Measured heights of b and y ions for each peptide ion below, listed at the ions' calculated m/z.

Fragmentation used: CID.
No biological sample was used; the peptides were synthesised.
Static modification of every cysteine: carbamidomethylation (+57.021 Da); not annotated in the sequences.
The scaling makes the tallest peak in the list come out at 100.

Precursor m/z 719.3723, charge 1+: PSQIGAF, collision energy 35
- 554.293 = 100 <b6>
- 426.235 = 53 <b4>
- 313.151 = 46 <b3>
- 483.256 = 16 <b5>
- 535.287 = 13 <y5>
- 407.229 = 5 <y4>
- 294.145 = 4 <y3>
- 622.320 = 3 <y6>
- 237.123 = 2 <y2>

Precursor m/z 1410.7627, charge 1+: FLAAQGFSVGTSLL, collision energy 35
- 1279.668 = 100 <b13>
- 921.483 = 74 <b9>
- 1079.573 = 72 <y11>
- 1166.584 = 42 <b12>
- 1008.536 = 30 <y10>
- 735.382 = 24 <b7>
- 822.414 = 22 <b8>
- 880.477 = 22 <y9>
- 1150.610 = 20 <y12>
- 676.388 = 16 <y7>
- 978.504 = 16 <b10>
- 823.456 = 10 <y8>
- 531.293 = 6 <b5>
- 588.314 = 6 <b6>
- 589.356 = 6 <y6>
- 490.287 = 4 <y5>
- 1263.694 = 4 <y13>

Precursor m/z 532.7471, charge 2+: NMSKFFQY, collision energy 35
- 819.404 = 100 <y6>
- 883.413 = 62 <b7>
- 442.210 = 38 <b7++>
- 182.081 = 33 <y1>
- 246.091 = 31 <b2>
- 755.354 = 19 <b6>
- 475.726 = 11 <y7++>
- 732.372 = 10 <y5>
- 310.140 = 9 <y2>
- 604.277 = 8 <y4>
- 333.123 = 6 <b3>
- 457.208 = 4 <y3>
- 461.218 = 4 <b4>
- 608.286 = 4 <b5>
- 231.112 = 2 <b4++>

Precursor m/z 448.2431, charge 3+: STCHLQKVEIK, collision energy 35
- 577.821 = 100 <y9++>
- 542.266 = 58 <b9++>
- 260.197 = 40 <y2>
- 599.261 = 14 <b5>
- 497.806 = 13 <y8++>
- 628.345 = 12 <y10++>
- 727.319 = 12 <b6>
- 488.308 = 9 <y4>
- 189.087 = 7 <b2>
- 429.276 = 7 <y7++>
- 477.745 = 7 <b8++>
- 616.403 = 6 <y5>
- 364.163 = 5 <b6++>
- 147.113 = 4 <y1>
- 428.211 = 4 <b7++>
- 308.705 = 3 <y5++>
- 243.592 = 2 <b4++>
- 300.134 = 2 <b5++>
- 372.734 = 2 <y6++>
- 389.239 = 2 <y3>
- 486.177 = 2 <b4>
- 744.461 = 2 <y6>
- 130.602 = 1 <y2++>
- 855.414 = 1 <b7>
- 857.545 = 1 <y7>